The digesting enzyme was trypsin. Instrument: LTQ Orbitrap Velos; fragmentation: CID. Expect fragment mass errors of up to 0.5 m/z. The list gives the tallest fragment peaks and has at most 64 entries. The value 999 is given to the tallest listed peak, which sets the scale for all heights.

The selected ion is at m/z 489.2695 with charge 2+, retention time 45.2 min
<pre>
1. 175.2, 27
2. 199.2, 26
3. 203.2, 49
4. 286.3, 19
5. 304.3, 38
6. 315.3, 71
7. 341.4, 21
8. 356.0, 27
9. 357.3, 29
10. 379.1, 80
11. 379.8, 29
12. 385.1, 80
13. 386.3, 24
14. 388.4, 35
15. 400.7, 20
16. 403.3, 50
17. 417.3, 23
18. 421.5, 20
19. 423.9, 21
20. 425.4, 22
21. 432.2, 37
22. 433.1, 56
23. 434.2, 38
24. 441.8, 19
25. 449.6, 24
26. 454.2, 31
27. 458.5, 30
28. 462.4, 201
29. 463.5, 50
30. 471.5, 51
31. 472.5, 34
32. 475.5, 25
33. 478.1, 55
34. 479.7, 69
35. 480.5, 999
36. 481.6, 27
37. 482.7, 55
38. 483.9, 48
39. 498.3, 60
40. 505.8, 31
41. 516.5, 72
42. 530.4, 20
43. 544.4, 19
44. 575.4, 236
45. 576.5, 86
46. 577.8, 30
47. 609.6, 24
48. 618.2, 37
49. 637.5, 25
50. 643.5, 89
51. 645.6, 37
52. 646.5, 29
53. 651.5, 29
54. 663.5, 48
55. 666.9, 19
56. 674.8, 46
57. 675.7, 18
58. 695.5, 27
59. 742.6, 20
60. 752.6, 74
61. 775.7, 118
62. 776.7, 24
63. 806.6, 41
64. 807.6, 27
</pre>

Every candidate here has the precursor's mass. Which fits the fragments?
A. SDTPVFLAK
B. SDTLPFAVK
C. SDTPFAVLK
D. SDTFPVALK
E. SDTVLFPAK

SDTVLFPAK, candidate E. b and y ions with a match: 8 for A, 6 for B, 7 for C, 5 for D and 11 for E.

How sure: 98%
Matched peaks: 175.2 [a2]; 203.2 [b2]; 286.3 [b3-H2O]; 304.3 [b3]; 315.3 [y3]; 403.3 [b4]; 462.4 [y4]; 463.5 [y4 isotope]; 480.5 [precursor-H2O 2+]; 498.3 [b5-H2O]; 516.5 [b5]; 575.4 [y5]; 576.5 [y5 isotope]; 663.5 [b6]; 742.6 [b7-H2O]; 775.7 [y7]; 776.7 [y7 isotope]